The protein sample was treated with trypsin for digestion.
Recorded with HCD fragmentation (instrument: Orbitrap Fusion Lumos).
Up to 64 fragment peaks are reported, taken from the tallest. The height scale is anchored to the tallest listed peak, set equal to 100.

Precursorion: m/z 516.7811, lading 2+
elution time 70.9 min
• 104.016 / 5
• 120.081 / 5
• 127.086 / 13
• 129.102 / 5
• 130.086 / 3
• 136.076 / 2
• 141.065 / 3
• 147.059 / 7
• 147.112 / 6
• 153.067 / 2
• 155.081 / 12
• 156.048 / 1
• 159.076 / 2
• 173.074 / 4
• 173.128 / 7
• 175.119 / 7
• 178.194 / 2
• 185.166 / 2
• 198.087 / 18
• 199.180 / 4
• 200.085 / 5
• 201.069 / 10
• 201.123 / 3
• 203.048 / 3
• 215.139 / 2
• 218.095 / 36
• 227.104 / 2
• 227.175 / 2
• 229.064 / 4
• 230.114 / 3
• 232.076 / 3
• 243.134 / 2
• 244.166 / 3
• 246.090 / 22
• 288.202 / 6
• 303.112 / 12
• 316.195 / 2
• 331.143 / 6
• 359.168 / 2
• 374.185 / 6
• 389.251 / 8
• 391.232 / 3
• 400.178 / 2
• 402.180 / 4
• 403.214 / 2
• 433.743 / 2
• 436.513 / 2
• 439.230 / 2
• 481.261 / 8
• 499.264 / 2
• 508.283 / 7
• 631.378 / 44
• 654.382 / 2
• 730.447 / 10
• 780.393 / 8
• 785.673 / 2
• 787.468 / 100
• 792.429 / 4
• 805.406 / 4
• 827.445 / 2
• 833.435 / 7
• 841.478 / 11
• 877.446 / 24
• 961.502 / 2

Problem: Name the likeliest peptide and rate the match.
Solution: AC(+71.04)GVLETIR
Posterior probability: 90%

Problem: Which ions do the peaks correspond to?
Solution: y1 (175.119), y2 (288.202), y3 (389.251), y5 (631.378), y5²⁺ (316.195), y6 (730.447), y7 (787.468), y8²⁺ (481.261), b2 (246.090), b3 (303.112), b4 (402.180), a2 (218.095), a4 (374.185), int. TI (215.139), int. C(+71.04)G (232.076), int. LE (243.134), int. C(+71.04)GV (331.143)